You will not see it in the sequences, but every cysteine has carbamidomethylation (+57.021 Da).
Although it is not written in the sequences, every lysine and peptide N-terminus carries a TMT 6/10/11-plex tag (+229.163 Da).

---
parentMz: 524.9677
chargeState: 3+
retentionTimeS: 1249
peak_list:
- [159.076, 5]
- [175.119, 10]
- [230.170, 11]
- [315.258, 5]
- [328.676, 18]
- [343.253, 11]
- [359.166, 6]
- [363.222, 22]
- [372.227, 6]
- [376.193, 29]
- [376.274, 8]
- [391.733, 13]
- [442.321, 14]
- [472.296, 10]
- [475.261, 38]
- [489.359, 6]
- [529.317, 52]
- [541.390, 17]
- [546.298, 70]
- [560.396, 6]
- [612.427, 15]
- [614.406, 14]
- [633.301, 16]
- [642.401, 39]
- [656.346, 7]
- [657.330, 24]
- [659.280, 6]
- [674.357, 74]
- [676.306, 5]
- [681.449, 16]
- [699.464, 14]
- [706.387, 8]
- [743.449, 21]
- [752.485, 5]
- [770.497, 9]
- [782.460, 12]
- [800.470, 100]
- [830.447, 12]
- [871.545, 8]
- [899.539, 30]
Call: LEGITGVQAVSNR [near certain, 99%]
Modifications: only the fixed ones | Explained intensity: 76% | Bond coverage: 11 of 12 | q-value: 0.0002 | Protein: Peptidase S8/S53 domain-containing protein (CTHT_0047840, G0SAU7) | Protein's organism: Chaetomium thermophilum | Observed mass: 1571.881 Da | Stretches of unproven order: S11-N12
Assigned peaks:
159.076 int. TG
175.119 y1
230.170 cleaved tag
315.258 a1
328.676 y6-H2O^2
343.253 b1
359.166 y3-NH3
376.193 y3
472.296 b2
475.261 y4
529.317 b3
546.298 y5
614.406 a4
642.401 b4
656.346 y6-H2O
657.330 y6-NH3
674.357 y6
743.449 b5
782.460 b6-H2O
800.470 b6
830.447 y8
871.545 a7
899.539 b7

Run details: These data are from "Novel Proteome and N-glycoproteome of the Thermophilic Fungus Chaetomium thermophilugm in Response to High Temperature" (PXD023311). The sample was taken from Thermochaetoides thermophila. The sample: strain: CGMCC 3.17990; material: mycelium; medium: CCM medium; time: 3 days growth; temperature: 30, 50 and 55 °C mixed in one TMT set; fraction: 14. Proteins were cut into peptides with trypsin. Recorded with HCD fragmentation (instrument: Q Exactive Plus).